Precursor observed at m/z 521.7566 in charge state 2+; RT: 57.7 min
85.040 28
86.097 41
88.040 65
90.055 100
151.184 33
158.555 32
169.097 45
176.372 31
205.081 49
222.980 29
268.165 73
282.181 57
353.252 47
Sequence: VPAILDDGGDA (90%)
PTMs: none; Calculated monoisotopic mass: 1041.4979 Da; Bond coverage: 3 of 10; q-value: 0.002; Protein: Aspartyl/glutamyl-tRNA(Asn/Gln) amidotransferase subunit C (gatC, Q04M40); Position in protein: 90-100; Neutral mass: 1041.499 Da
Ions assigned: [(90.055, "y1"), (205.081, "y2"), (268.165, "b3"), (169.097, "int(PA)"), (282.181, "int(PAI)"), (86.097, "imm(L/I)"), (88.040, "imm(D)")]

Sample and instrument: The study's record names Streptococcus pneumoniae TIGR4 and Streptococcus pneumoniae D39. Sample conditions: strain: D39; genotype: wild type; material: cell lysate; extract: size-exclusion fractions 4-5, >10 kDa, SDS-PAGE band. The protease here was trypsin. Spectra from Q Exactive HF, fragmentation method HCD.